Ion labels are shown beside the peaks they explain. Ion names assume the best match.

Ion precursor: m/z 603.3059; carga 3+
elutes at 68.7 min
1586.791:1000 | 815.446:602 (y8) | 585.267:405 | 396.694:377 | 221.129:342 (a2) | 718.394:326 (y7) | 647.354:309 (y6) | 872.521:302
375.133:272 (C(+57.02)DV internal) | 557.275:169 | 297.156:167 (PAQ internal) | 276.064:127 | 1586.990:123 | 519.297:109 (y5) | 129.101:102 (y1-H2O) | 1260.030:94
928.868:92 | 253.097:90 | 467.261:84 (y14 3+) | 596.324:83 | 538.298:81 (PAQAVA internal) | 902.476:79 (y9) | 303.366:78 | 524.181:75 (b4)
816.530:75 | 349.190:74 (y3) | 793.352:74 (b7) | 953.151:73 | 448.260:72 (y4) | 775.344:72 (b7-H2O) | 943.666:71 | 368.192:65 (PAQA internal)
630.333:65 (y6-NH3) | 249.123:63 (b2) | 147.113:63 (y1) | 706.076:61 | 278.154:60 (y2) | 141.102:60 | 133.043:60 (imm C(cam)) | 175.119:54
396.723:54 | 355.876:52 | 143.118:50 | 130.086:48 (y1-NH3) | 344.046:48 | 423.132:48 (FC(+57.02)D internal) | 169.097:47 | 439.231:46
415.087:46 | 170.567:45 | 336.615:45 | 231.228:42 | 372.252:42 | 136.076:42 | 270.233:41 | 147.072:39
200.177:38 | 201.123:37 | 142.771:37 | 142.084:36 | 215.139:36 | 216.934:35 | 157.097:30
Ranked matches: {"TFC(+57.02)DVLGLSPAQAVAMK": "99%"}
Elemental formula: C79H130N20O24S2
Theoretical neutral mass: 1806.9008 Da
Share of listed intensity explained: 44%
Bonds covered: 13 of 16
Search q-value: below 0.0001
Source protein: Sm 20.8 (Sm 20.8, P91804)
Residues: 57-73
Taxon: Schistosoma mansoni
Measured neutral mass: 1806.896 Da
Stretches of unproven order: T1-F2, V5-G7

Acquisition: The biological source of the sample is Schistosoma mansoni. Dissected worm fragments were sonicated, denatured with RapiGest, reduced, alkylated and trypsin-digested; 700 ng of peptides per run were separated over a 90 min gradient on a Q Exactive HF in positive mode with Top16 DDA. Sample conditions: material: esophageal fragment of adult worm; time: adult, 45 days after mouse infection. Cleavage enzyme: trypsin. Instrument of acquisition: Q Exactive HF.